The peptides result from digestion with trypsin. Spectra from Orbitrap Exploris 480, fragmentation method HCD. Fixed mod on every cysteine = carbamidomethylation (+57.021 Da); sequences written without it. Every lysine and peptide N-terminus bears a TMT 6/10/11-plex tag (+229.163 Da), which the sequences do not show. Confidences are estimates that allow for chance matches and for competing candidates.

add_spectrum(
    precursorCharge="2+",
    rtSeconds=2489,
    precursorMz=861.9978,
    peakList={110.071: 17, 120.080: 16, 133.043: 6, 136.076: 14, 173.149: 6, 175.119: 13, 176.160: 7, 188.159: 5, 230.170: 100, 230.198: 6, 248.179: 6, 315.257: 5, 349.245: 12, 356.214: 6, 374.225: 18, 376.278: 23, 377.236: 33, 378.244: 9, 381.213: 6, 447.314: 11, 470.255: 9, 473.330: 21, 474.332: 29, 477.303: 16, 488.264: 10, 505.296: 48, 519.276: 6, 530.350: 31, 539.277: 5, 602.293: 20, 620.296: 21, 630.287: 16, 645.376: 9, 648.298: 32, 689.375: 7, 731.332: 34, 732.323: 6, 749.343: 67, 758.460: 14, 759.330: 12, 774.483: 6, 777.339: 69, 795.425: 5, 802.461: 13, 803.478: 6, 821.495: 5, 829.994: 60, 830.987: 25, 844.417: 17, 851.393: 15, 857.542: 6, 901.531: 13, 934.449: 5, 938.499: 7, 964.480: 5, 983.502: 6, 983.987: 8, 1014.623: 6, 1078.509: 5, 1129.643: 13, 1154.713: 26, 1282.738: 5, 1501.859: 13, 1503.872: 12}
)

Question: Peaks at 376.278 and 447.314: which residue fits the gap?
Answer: A gap of 71.036 fits alanine (A), residue mass 71.037.

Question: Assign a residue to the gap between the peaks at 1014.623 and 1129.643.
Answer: The step is 115.020; aspartate (D) has residue mass 115.027 and matches it.

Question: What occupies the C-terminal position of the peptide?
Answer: K, lysine.

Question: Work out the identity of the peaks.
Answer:
* 120.080 = imm(F)
* 230.170 = whole tag
* 349.245 = a1
* 376.278 = y1
* 377.236 = b1
* 447.314 = y2
* 477.303 = a2
* 488.264 = b2-NH3
* 505.296 = b2
* 530.350 = y3-CH4SO
* 645.376 = y4-CH4SO
* 689.375 = b4
* 758.460 = y5-CH4SO
* 802.461 = b5
* 829.994 = p-CH4SO^2+
* 901.531 = b6
* 1014.623 = b7
* 1129.643 = b8

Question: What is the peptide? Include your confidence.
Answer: FQPSLVLDM(ox)AK
Est. probability: 0.99

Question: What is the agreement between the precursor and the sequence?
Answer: From the calculated m/z, 861.9969, an error of +1.1 ppm follows.

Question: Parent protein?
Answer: Retinol-binding protein 3 (RBP3, P10745), residues 23 to 33.

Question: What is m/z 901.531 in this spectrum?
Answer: m/z 901.531 is assigned as b6, that is, the first 6 residues (FQPSLV), charge 1+.

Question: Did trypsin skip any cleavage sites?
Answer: The peptide contains none.